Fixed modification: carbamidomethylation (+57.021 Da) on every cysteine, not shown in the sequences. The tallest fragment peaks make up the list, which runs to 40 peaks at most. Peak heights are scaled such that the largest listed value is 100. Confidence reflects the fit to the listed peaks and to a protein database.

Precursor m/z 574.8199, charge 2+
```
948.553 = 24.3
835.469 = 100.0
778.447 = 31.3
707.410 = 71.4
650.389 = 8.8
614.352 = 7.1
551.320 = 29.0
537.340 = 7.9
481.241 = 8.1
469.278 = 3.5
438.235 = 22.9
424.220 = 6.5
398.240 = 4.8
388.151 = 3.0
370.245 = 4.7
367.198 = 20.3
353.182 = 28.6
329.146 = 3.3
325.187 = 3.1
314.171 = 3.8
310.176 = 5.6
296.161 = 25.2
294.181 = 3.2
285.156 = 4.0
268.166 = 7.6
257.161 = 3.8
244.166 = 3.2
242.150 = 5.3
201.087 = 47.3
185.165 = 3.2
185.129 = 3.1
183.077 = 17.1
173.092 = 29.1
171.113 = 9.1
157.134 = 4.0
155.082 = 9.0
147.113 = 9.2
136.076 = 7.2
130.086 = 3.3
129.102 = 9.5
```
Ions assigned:
147.113 y1 +K
310.176 y2 +Y
367.198 y3 +G
438.235 y4 +A
551.320 y5 +L
650.389 y6 +V
707.410 y7 +G
778.447 y8 +A
835.469 y9 +G
948.553 y10 +L
201.087 b2 +EA
314.171 b3 +L
129.102 y1-18
130.086 y1-17
183.077 b2-18
296.161 b3-18
353.182 b4-18
424.220 b5-18
481.241 b6-18
173.092 a2
157.134 internal AL-28
171.113 internal LG
185.129 internal AL
242.150 internal ALG
285.156 internal GAGV
136.076 imm. Y
Suggested sequence: EALGAGVLAGYK
Confidence: 99%
Close rivals: nothing close
Modifications: none; Chemical formula: C52H85N13O16; Monoisotopic mass: 1147.6237 Da; Precursor error: +1.3 ppm; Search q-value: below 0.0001; Species: Sulfurospirillum multivorans

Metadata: Species listed for the study: Sulfurospirillum multivorans and Sulfurospirillum cavolei NBRC 109482. The sample: material: cells; extract: crude extract, short SDS gel cleanup. Proteolytic enzyme: trypsin. The peptide ions were fragmented by HCD; the mass spectrometer was Orbitrap Fusion.